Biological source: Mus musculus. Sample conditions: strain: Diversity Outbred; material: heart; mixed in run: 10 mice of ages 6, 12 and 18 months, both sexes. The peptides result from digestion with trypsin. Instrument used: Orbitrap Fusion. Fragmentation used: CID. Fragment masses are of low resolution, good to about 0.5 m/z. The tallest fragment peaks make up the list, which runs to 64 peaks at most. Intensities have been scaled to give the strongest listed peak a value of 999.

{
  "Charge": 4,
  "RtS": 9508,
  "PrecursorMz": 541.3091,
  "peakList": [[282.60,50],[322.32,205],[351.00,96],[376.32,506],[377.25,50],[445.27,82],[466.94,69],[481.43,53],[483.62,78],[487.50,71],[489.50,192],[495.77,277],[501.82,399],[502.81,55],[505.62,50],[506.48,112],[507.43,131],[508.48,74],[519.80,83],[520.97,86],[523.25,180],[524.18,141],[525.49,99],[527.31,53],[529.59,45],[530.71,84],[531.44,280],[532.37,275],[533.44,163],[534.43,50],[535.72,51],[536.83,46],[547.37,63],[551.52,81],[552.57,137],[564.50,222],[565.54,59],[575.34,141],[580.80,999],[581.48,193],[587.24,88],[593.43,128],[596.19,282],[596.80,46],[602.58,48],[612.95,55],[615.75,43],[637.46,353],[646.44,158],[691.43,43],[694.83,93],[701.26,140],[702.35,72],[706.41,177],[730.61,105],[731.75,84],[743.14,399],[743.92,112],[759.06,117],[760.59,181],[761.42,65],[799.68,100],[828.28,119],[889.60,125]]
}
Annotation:
y1 +K(+229.16)	376.32
y2 +I	489.50
y4^2+ +PG	322.32
y5^2+ +G	351.00
y8^2+ +E(+21.98)PL	531.44
y9^2+ +V	580.80
y10^2+ +L	637.46
y12^2+ +DQ	759.06
b3 +(+229.16)-M(+15.99)GL	547.37
b4 +V	646.44
b6 +DQ	889.60
b7^2+ +L	501.82
b8^2+ +V	551.52
b12^2+	760.59
Candidate: (+229.16)-M(+15.99)GLVDQLVEPLGPGIK(+229.16), carrying a sodium ion in place of a proton (+21.982 Da) at an undetermined site
Est. probability: 0.90
Protein match: Trifunctional enzyme subunit alpha, mitochondrial (Hadha, Q8BMS1); Location: 215-230